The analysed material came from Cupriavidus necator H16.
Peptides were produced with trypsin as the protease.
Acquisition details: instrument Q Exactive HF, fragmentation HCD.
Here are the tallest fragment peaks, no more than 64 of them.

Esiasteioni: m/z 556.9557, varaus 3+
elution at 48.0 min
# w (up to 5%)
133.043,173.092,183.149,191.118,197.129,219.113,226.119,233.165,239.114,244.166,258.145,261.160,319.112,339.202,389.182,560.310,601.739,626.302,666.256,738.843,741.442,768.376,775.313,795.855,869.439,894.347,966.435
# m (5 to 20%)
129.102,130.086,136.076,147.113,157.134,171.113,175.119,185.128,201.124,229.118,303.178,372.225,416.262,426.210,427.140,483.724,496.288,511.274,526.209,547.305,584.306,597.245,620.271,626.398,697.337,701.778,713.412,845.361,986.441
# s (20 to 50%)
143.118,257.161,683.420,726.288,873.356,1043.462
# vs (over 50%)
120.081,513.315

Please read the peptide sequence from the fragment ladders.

Charge 3+ and m/z 556.9557 put the neutral mass of the precursor at 1667.845 Da.

Series: y; read from: C-terminus; start: water plus a proton (19.018):
y1 175.119: +156.101 = R
y2 303.178: +128.059 = Q
y3 416.262: +113.084 = L/I
y4 513.315: +97.053 = P
y5 626.398: +113.083 = L/I
y6 683.420: +57.022 = G
MH+ - last y ion: 985.43 = a stretch of undetermined residues

b ions read from the N-terminal end; the starting point is a proton (1.007):
b 427.140: +426.133 = a stretch of undetermined residues
b 526.209: +99.069 = V
b 597.245: +71.036 = A
b 726.288: +129.043 = E
b 873.356: +147.068 = F
b 986.441: +113.085 = L/I
b 1043.462: +57.021 = G

Sequence with mass gaps: [gap 426.133]VAEFLGLPLQR. Read L as L or I.

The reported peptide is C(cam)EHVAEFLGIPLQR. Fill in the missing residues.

C(cam)EH accounts for the 426.133 gap (calc. 426.132).
Calculated mass 1667.845 Da; observed 1667.845 Da.

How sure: very high, 99%
Annotated peaks: 120.08 F immonium; 133.04 a1; 143.12 VA-CO internal; 171.11 VA internal; 175.12 y1; 233.17 FL-CO internal; 257.16 y4^2+; 261.16 FL internal; 303.18 y2; 339.20 PLQ internal; 416.26 y3; 427.14 b3; 496.29 y4-NH3; 513.32 y4; 526.21 b4; 597.25 b5; 626.40 y5; 683.42 y6; 726.29 b6; 845.36 a7; 873.36 b7; 986.44 b8; 1043.46 b9